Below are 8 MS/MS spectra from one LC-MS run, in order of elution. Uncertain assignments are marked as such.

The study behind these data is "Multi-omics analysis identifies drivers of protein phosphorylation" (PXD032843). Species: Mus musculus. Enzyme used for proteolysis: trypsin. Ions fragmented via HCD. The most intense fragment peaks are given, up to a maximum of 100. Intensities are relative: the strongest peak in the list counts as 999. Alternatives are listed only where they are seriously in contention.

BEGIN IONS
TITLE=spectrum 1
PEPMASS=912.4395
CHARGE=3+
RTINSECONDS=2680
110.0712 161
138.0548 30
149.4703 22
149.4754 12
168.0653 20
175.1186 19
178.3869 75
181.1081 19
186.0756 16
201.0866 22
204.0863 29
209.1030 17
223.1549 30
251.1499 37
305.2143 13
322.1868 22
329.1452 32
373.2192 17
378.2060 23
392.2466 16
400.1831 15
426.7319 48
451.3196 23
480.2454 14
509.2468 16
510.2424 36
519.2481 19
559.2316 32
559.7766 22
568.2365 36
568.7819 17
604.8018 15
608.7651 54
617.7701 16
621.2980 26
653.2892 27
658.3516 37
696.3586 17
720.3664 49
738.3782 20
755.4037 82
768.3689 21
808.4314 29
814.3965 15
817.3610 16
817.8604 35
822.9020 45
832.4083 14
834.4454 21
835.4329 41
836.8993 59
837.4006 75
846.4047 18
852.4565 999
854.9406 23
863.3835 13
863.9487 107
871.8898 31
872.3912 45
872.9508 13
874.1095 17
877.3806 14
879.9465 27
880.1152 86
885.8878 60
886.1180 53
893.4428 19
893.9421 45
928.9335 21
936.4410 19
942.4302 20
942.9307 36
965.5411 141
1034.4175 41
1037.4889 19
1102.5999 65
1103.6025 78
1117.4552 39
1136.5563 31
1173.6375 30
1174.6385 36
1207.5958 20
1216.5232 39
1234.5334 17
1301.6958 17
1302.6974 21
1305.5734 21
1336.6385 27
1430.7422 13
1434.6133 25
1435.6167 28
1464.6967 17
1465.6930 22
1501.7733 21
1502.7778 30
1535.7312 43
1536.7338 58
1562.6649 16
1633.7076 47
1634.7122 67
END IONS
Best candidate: [+304.2071]-SC[+57.0215]S[+79.9663]VTDTVAEQAHLPPPSTPTR, probability 55%; [+304.2071]-SC[+57.0215]SVT[+79.9663]DTVAEQAHLPPPSTPTR, probability 20%; [+304.2071]-S[+79.9663]C[+57.0215]SVTDTVAEQAHLPPPSTPTR, probability 20%
The doubt is over which residue is modified.
From protein: E3 ubiquitin-protein ligase NEDD4-like (Nedd4l, Q8CFI0)
Assigned peaks for the first candidate: 852.4565 y8, 110.0712 Imm-H, 965.5411 y9, 755.4037 y7, 1103.6025 y10+i, 837.4006 b13-H3PO4(2+)+i, 1634.7122 b12+i, 1102.5999 y10, 885.8878 b13(2+), 836.8993 b13-H3PO4(2+), 1536.7338 b12-H3PO4+i, 720.3664 b4-H3PO4, 426.7319 y8(2+), 1633.7076 b12, 1535.7312 b12-H3PO4, 1034.4175 b6, 835.4329 y8-NH3, 1216.5232 b8-H2O, 1117.4552 b7-H2O, 251.1499 int HL, 658.3516 y6, 1174.6385 y11+i, 942.9307 b14(2+)+i, 329.1452 int AEQ, 1136.5563 b8-H3PO4, 223.1549 int HL-CO, 1173.6375 y11, 1502.7778 y14+i, 1435.6167 b10+i, 1336.6385 b10-H3PO4, 621.2980 b3-H3PO4, 1434.6133 b10, 378.2060 y7(2+), 1465.6930 b11-H3PO4+i, 201.0866 int AE, 322.1868 int AHL, 834.4454 y8-H2O, 1501.7733 y14, 1305.5734 b9, 1302.6974 y12+i, 1207.5958 b9-H3PO4, 942.4302 b14(2+), 738.3782 y7-NH3, 175.1186 y1, 181.1081 int AH-CO, 936.4410 b6-H3PO4, 893.4428 b14-H3PO4(2+), 1037.4889 b7-H3PO4, 373.2192 y3, 1301.6958 y12, 1464.6967 b11-H3PO4, 209.1030 int AH, 1234.5334 b8, 392.2466 b1, 1562.6649 b11, 400.1831 int AEQA, 480.2454 int PPPST, 877.3806 b13-NH3(2+), 1430.7422 y13, 305.2143 tag ion

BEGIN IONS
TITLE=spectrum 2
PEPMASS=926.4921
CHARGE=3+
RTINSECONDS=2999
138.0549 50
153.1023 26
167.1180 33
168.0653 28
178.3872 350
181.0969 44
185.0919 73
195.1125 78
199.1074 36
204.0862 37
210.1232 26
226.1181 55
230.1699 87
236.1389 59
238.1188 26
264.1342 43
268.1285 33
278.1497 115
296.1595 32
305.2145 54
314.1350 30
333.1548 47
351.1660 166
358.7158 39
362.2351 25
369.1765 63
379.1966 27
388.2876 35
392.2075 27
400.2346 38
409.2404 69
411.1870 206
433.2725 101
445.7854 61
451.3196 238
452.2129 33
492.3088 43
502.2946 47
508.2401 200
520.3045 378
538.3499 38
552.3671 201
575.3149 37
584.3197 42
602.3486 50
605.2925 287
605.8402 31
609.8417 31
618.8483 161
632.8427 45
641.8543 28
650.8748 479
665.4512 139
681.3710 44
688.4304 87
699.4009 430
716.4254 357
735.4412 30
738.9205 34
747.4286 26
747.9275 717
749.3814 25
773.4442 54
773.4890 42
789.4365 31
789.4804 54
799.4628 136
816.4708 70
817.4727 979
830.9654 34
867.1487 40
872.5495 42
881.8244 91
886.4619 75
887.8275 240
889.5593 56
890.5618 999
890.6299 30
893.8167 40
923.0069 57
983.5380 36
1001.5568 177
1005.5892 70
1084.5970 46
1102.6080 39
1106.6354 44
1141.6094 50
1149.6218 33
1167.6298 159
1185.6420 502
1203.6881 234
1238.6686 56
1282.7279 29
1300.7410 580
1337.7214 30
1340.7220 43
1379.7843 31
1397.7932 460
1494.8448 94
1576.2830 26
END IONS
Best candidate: [+304.2071]-GASPVTPSTT[+79.9663]PPPPTDPQLTK[+304.2071], probability 95%
Modifications: a TMTpro tag on the N-terminus, phosphorylation on T10 and a TMTpro tag on K21; From protein: Centrosomal protein of 170 kDa protein B (Cep170b, Q80U49)
Assigned peaks: 890.5618 y5, 817.4727 b6, 747.9275 y11(2+), 1300.7410 y9, 1185.6420 b10-H3PO4, 650.8748 y9(2+), 1397.7932 y10, 699.4009 y10(2+), 520.3045 b3, 716.4254 b5, 605.2925 int PPPPTD, 451.3196 y1, 1203.6881 y8, 411.1870 int PPTD, 552.3671 y2, 508.2401 int PPPTD, 1001.5568 b8, 665.4512 y3, 799.4628 b6-H2O, 278.1497 int PPT-H2O, 433.2725 b2, 1494.8448 y11, 688.4304 a5, 195.1125 int PP, 185.0919 int SP, 1005.5892 y6, 445.7854 y5(2+), 226.1181 int PQ, 789.4804 a6, 305.2145 tag ion, 602.3486 y8(2+), 502.2946 b3-H2O, 1084.5970 b9-H2O, 181.0969 int TP-H2O, 1106.6354 y7, 492.3088 a3, 872.5495 y5-H2O, 1102.6080 b9, 983.5380 b8-H2O, 199.1074 int TP, 738.9205 y11-H2O(2+), 167.1180 int PP-CO, 296.1595 int PPT, 314.1350 int PTD, 362.2351 b1

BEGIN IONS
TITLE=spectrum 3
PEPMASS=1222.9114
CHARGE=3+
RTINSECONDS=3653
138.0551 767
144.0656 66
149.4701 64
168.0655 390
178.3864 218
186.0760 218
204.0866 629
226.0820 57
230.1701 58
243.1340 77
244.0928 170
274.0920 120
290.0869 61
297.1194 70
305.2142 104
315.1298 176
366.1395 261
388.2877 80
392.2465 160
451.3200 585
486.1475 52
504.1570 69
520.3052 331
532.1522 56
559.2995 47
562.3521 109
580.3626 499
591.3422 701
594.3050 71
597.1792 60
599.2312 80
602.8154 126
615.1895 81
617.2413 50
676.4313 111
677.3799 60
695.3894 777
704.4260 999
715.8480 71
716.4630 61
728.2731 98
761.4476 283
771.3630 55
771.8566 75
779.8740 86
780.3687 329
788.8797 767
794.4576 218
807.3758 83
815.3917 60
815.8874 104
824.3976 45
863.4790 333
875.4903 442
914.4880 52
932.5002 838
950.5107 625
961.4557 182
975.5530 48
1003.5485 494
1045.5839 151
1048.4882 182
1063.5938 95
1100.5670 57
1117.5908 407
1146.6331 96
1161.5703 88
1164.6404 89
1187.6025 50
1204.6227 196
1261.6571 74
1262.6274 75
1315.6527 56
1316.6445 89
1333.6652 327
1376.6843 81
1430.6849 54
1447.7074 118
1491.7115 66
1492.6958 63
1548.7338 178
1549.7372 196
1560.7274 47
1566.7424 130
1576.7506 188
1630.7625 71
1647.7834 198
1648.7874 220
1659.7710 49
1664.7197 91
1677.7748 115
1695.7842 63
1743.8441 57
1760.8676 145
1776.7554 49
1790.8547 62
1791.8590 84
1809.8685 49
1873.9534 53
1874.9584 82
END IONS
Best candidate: [+304.2071]-SQALGNQNSENEALLEGDDDTLSS[+79.9663]VDEK[+304.2071], probability 98%
Modifications: a TMTpro tag on the N-terminus, phosphorylation on S24 and a TMTpro tag on K28; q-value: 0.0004; From protein: Lipopolysaccharide-responsive and beige-like anchor protein (Lrba, Q9ESE1)
Assigned peaks: 704.4260 b4, 695.3894 y3, 591.3422 b3, 950.5107 y6-H3PO4, 451.3200 y1, 580.3626 y2, 1003.5485 b7, 875.4903 b6, 1117.5908 b8, 863.4790 y5-H3PO4, 520.3052 b2, 1333.6652 b10, 761.4476 b5, 1648.7874 b13+i, 794.4576 y4, 1647.7834 b13, 1204.6227 b9, 1576.7506 b12, 961.4557 y5, 1048.4882 y6, 315.1298 int NEA, 244.0928 int EN, 392.2465 b1, 1760.8676 b14, 1566.7424 y12-H3PO4, 1447.7074 b11, 676.4313 a4, 562.3521 y2-H2O, 305.2142 tag ion, 1063.5938 y7-H3PO4, 1664.7197 y12, 1316.6445 b10-NH3, 1164.6404 y8-H3PO4, 1161.5703 y7, 1874.9584 b15+i, 243.1340 int LE, 1262.6274 y8, 1630.7625 b13-NH3, 297.1194 int NEA-H2O, 1695.7842 y13-H3PO4, 677.3799 y3-H2O, 1743.8441 b14-NH3, 226.0820 int EN-H2O, 1100.5670 b8-NH3, 1315.6527 b10-H2O, 1430.6849 b11-NH3, 1873.9534 b15, 1187.6025 b9-NH3, 975.5530 a7

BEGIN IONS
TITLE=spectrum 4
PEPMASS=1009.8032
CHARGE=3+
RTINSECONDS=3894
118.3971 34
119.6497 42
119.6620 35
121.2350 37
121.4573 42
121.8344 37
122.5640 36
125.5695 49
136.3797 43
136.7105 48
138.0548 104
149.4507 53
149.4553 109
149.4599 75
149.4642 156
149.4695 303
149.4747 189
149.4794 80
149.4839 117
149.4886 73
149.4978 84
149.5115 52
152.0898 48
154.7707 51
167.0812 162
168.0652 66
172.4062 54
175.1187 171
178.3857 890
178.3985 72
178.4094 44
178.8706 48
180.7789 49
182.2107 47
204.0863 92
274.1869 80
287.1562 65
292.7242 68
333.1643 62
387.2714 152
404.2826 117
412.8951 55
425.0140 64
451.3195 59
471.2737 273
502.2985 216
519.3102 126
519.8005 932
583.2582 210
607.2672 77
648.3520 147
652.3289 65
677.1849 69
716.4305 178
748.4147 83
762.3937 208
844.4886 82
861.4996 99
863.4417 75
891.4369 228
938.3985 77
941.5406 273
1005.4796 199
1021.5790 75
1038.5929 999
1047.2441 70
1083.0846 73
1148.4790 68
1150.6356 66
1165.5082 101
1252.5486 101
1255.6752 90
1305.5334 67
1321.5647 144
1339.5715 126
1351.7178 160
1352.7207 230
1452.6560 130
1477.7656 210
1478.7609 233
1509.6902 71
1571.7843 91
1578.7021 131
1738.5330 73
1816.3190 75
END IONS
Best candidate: [+304.2071]-VDENENC[+57.0215]SSLGS[+79.9663]PSEPPQTLDLVR, probability 99%
Modifications: a TMTpro tag on the N-terminus, carbamidomethylation on C7 and phosphorylation on S12; From protein: Regulation of nuclear pre-mRNA domain-containing protein 1A (Rprd1a, Q8VDS4)
Assigned peaks: 1038.5929 y9, 519.8005 y9(2+), 471.2737 y8(2+), 941.5406 y8, 1478.7609 y14-H3PO4+i, 1352.7207 y12+i, 891.4369 b5, 502.2985 y4, 1477.7656 y14-H3PO4, 762.3937 b4, 1005.4796 b6, 716.4305 y6, 175.1187 y1, 1351.7178 y12, 387.2714 y3, 648.3520 b3, 1321.5647 b9-H2O, 1578.7021 b12-H3PO4, 1452.6560 b10, 519.3102 b2, 1339.5715 b9, 404.2826 b1, 1252.5486 b8, 1165.5082 b7, 844.4886 y7, 274.1869 y2, 863.4417 a5, 1509.6902 b11, 1148.4790 b7-NH3, 652.3289 int PPQTLD

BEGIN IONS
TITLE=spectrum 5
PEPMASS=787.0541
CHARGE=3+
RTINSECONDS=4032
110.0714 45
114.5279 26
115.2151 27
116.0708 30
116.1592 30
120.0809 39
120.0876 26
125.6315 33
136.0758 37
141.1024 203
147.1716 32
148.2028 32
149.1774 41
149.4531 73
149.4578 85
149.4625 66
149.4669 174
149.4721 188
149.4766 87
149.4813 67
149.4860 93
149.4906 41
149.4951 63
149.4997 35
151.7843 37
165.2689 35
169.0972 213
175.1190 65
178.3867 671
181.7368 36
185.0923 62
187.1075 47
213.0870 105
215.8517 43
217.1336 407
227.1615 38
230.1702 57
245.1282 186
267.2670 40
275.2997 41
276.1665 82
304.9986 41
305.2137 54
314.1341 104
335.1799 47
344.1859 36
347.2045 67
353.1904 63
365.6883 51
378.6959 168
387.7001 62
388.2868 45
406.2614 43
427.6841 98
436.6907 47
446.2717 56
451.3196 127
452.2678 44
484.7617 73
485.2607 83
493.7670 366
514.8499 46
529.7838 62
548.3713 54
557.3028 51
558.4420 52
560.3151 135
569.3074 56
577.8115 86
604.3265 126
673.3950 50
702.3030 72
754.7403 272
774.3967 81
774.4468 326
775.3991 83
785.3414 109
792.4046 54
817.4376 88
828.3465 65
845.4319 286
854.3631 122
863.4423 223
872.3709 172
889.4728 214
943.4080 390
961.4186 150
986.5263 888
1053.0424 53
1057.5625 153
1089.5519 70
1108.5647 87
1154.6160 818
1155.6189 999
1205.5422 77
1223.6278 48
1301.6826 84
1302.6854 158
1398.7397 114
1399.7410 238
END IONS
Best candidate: [+304.2071]-TS[+79.9663]ETSAPFPAPDTINVATR, probability 98%
Modifications: a TMTpro tag on the N-terminus and phosphorylation on S2; From protein: Band 4.1-like protein 5 (Epb41l5, Q8BGS1)
Assigned peaks: 1155.6189 y11+i, 986.5263 y9, 1154.6160 y11, 217.1336 int PF-CO, 943.4080 b6-H2O, 493.7670 y9(2+), 774.4468 y7, 863.4423 b6-H3PO4, 889.4728 y8, 169.0972 int AP, 141.1024 int AP-CO, 245.1282 int PF, 872.3709 b5-H2O, 1057.5625 y10, 961.4186 b6, 560.3151 y5, 604.3265 b3-H3PO4, 1398.7397 y13, 785.3414 b4-H2O, 213.0870 int PD, 314.1341 int PDT, 577.8115 y11(2+), 1301.6826 y12, 485.2607 y9-H2O(2+)+i, 276.1665 y2, 1205.5422 b8, 484.7617 y9-H2O(2+), 702.3030 b3, 347.2045 y3, 175.1190 y1, 185.0923 int PD-CO, 446.2717 y4, 305.2137 tag ion, 792.4046 b5-H3PO4, 673.3950 y6, 406.2614 b1, 120.0809 Imm-F

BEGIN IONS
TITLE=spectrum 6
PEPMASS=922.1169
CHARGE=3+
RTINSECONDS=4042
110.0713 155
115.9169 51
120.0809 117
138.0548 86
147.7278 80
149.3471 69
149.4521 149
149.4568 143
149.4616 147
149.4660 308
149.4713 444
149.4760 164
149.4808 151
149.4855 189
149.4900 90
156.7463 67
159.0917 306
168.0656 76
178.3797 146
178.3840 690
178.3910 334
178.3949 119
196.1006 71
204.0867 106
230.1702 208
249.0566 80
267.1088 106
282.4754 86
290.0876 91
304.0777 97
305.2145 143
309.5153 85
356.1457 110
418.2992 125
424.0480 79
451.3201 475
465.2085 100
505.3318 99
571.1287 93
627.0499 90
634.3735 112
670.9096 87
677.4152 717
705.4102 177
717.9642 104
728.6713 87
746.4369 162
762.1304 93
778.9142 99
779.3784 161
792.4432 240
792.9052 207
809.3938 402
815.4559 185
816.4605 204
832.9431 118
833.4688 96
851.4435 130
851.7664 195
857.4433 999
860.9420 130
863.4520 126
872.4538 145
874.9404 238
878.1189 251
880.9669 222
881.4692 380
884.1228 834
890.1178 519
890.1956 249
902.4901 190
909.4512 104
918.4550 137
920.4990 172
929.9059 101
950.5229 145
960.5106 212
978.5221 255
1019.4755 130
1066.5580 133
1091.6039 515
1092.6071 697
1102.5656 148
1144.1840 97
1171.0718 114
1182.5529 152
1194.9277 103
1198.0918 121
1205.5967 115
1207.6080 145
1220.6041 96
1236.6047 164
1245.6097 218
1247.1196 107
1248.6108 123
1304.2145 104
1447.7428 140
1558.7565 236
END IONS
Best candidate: [+304.2071]-ISEASWLPEEHYSSS[+79.9663]PEK[+304.2071], probability 70%; [+304.2071]-ISEASWLPEEHYS[+79.9663]SSPEK[+304.2071], probability 20%; [+304.2071]-ISEASWLPEEHYSS[+79.9663]SPEK[+304.2071], probability 5%
The doubt is over which residue is modified.
From protein: DmX-like protein 1 (Dmxl1, Q6PNC0)
Assigned peaks for the first candidate: 677.4152 y3, 1092.6071 b7+i, 1091.6039 b7, 451.3201 y1, 159.0917 Imm-W, 978.5221 b6, 792.4432 b5, 960.5106 b6-H2O, 705.4102 b4, 920.4990 y6-H3PO4, 746.4369 y4-H3PO4, 110.0713 Imm-H, 950.5229 a6, 305.2145 tag ion, 418.2992 b1, 634.3735 b3, 356.1457 int PEE, 505.3318 b2, 833.4688 y5-H3PO4

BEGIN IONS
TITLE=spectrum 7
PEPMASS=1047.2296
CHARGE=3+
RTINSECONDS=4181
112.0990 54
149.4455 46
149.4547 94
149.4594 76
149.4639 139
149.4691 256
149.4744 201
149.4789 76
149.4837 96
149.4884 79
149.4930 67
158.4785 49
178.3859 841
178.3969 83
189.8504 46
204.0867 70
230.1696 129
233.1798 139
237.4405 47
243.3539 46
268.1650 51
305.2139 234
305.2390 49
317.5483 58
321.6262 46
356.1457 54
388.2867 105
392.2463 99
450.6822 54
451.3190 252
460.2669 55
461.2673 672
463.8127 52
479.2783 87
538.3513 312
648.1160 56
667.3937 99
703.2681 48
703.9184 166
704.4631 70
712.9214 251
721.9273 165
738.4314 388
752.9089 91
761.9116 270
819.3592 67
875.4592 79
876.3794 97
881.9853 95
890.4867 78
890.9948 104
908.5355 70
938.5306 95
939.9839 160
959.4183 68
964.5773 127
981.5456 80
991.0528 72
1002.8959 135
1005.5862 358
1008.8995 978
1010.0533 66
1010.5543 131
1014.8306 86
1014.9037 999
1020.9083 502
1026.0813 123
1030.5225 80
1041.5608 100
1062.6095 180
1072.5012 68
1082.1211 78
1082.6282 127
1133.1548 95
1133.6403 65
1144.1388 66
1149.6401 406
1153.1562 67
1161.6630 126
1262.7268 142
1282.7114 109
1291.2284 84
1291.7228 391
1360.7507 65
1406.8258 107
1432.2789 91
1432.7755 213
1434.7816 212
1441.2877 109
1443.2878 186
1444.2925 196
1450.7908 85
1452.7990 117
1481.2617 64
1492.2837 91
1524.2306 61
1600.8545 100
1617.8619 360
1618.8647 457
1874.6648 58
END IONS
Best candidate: [+304.2071]-SS[+79.9663]PYGTLK[+304.2071]PEEISGPGLAESK[+304.2071], probability 95%
Modifications: a TMTpro tag on the N-terminus, phosphorylation on S2, a TMTpro tag on K8 and a TMTpro tag on K21; From protein: Protein PRRC2B (Prrc2b, Q7TPM1)
Assigned peaks: 461.2673 b2-H3PO4, 1618.8647 y13+i, 1149.6401 y9, 738.4314 y4, 1617.8619 y13, 1005.5862 y7, 538.3513 y2, 761.9116 b8(2+), 451.3190 y1, 712.9214 b8-H3PO4(2+), 305.2139 tag ion, 1062.6095 y8, 1262.7268 y10, 964.5773 int PYGTLK[+304.2071], 1082.6282 y15(2+)+i, 1282.7114 y19-NH3(2+), 890.9948 b11-H3PO4(2+)+i, 1041.5608 p-NH3(3+), 392.2463 b1, 667.3937 y3, 876.3794 b5, 752.9089 b8-H2O(2+), 1291.2284 y19(2+), 1030.5225 b13-H2O(2+), 1082.1211 y15(2+), 890.4867 b11-H3PO4(2+), 908.5355 y6, 704.4631 int GTLK[+304.2071], 959.4183 b6-H2O, 1072.5012 b7-H2O, 819.3592 b4, 356.1457 int PEE, 268.1650 int PGL

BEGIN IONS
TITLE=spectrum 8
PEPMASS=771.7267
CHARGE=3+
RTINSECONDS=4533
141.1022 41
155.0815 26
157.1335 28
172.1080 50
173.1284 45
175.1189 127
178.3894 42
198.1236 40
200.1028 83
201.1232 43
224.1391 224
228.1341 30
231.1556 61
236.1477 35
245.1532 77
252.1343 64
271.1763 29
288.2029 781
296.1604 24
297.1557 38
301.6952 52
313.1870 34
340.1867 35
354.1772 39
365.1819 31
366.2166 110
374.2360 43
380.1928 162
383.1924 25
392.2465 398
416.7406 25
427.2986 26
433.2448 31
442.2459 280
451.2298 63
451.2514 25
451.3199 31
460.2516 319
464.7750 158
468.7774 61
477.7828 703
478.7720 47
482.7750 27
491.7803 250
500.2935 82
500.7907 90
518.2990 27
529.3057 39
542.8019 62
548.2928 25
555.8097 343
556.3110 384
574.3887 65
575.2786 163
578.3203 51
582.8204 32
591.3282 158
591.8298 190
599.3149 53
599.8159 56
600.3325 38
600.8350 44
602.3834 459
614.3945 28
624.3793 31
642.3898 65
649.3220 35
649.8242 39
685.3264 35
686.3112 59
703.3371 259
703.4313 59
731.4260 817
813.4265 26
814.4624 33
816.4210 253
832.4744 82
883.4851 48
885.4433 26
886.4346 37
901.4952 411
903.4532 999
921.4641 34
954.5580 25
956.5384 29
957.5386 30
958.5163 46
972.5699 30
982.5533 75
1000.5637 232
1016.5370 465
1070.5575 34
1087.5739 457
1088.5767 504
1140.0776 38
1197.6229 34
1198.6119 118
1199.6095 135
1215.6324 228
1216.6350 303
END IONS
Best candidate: [+304.2071]-SPLETS[+79.9663]VQAISLQDGDLR, probability 98%
Modifications: a TMTpro tag on the N-terminus and phosphorylation on S6; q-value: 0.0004; From protein: Reduced folate transporter (Slc19a1, P41438)
Assigned peaks: 903.4532 y8, 731.4260 b4, 288.2029 y2, 1088.5767 y10+i, 1016.5370 y9, 602.3834 b3, 1087.5739 y10, 901.4952 b6-H3PO4, 392.2465 b1, 460.2516 y4, 1216.6350 y11+i, 442.2459 y4-H2O, 703.3371 y6, 816.4210 y7, 1000.5637 b7-H3PO4, 1215.6324 y11, 575.2786 y5, 1199.6095 y11-NH3+i, 175.1189 y1, 1198.6119 y11-NH3, 200.1028 int QA, 832.4744 b5, 574.3887 a3, 686.3112 y6-NH3, 703.4313 a4, 599.8159 y11-H2O(2+)+i, 599.3149 y11-H2O(2+), 172.1080 int QA-CO, 173.1284 int IS-CO, 201.1232 int IS, 886.4346 y8-NH3, 685.3264 y6-H2O, 340.1867 int PLE, 1197.6229 y11-H2O, 1070.5575 y10-NH3, 313.1870 int QAI, 814.4624 b5-H2O, 228.1341 int VQ, 271.1763 y2-NH3, 885.4433 y8-H2O